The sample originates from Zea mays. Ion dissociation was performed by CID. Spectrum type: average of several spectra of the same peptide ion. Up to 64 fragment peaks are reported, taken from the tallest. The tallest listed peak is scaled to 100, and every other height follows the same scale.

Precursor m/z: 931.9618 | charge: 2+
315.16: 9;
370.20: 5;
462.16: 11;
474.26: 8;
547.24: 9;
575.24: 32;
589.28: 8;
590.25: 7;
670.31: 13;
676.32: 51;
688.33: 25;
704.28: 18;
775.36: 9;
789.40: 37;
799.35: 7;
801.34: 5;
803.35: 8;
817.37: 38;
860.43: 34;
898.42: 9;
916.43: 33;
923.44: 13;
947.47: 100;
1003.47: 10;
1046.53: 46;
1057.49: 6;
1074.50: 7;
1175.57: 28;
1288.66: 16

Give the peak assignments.
474.26 (y4), 589.28 (y5 +D), 676.32 (y6 +S), 789.40 (y7 +L), 860.43 (y8 +A), 947.47 (y9 +S), 1046.53 (y10 +V), 1175.57 (y11 +E), 1288.66 (y12 +L), 315.16 (b3 +INS), 575.24 (b5 +ME), 688.33 (b6 +L), 817.37 (b7 +E), 916.43 (b8 +V), 1003.47 (b9 +S), 1074.50 (b10 +A), 670.31 (b6-H2O), 799.35 (b7-H2O), 898.42 (b8-H2O), 1057.49 (b10-NH3), 547.24 (a5), 923.44 (precursor-NH3 2+), 462.16 (internal NSME)

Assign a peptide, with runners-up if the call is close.
  INSMELEVSALSDADLR, almost certain